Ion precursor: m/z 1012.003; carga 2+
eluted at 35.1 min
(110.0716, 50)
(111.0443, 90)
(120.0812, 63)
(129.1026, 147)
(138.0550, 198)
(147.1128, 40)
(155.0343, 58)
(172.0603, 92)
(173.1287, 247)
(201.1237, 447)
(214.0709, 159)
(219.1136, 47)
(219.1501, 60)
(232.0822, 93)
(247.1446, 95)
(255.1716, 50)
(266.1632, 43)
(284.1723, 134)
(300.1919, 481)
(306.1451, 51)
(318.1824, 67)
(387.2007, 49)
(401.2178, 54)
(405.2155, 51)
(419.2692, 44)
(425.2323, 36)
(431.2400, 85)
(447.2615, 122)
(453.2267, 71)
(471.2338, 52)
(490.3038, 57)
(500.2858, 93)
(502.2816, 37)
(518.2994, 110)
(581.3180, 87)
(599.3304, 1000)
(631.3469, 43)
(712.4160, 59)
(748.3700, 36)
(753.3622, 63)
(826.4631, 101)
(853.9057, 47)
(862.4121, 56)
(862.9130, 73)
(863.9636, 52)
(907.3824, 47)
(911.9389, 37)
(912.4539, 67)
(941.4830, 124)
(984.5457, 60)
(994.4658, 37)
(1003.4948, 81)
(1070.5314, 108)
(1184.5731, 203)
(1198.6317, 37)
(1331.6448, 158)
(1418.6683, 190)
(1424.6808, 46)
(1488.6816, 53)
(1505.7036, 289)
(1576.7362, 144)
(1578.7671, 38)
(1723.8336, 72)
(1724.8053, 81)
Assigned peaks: 147.1128 y1+ +K; 284.1723 y2+ +H; 431.2400 y3+ +F; 502.2816 y4+ +A; 599.3304 y5+ +P; 712.4160 y6+ +I; 826.4631 y7+ +N; 941.4830 y8+ +D; 1070.5314 y9+ +E; 1184.5731 y10+ +N; 1331.6448 y11+ +F; 1418.6683 y12+ +S; 1505.7036 y13+ +S; 753.3622 y13++; 1576.7362 y14+ +A; 1723.8336 y15+ +F; 862.4121 y15++; 911.9389 y16++ +V; 201.1237 b2+ +SI; 300.1919 b3+ +V; 447.2615 b4+ +F; 518.2994 b5+ +A; 1424.6808 b13+; 129.1026 y1-H2O+; 266.1632 y2-H2O+; 1488.6816 y13-NH3+; 853.9057 y15-NH3++; 500.2858 b5-H2O+; 173.1287 a2+; 419.2692 a4+; 490.3038 a5+; 1003.4948 parent-NH3++; 219.1136 internal FA; 219.1501 internal VF-CO; 247.1446 internal VF; 306.1451 internal FAS; 318.1824 internal VFA; 405.2155 internal VFAS; 453.2267 internal PAFH; 110.0716 H immonium; 120.0812 F immonium; 862.9130 y15++ M+1
Assignment: SIVFASSFNEDNIPAFHK (confidence 0.99)
PTMs: none
Molecular formula: C93H135N23O28
Theoretical neutral mass: 2021.9847 Da
Bonds covered: 16 of 17
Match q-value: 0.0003
Observed mass: 2021.991 Da
Order not fixed by the main ion series: S1-I2

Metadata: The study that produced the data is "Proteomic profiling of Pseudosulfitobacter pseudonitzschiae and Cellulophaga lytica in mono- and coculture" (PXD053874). Species listed for the study: Cellulophaga lytica and Pseudosulfitobacter pseudonitzschiae. Sample details: material: cells from agar colonies; medium: RMAR agar (1.2% agar). Peptides were produced with trypsin as the protease. Spectra from Orbitrap Exploris 480, fragmentation method HCD.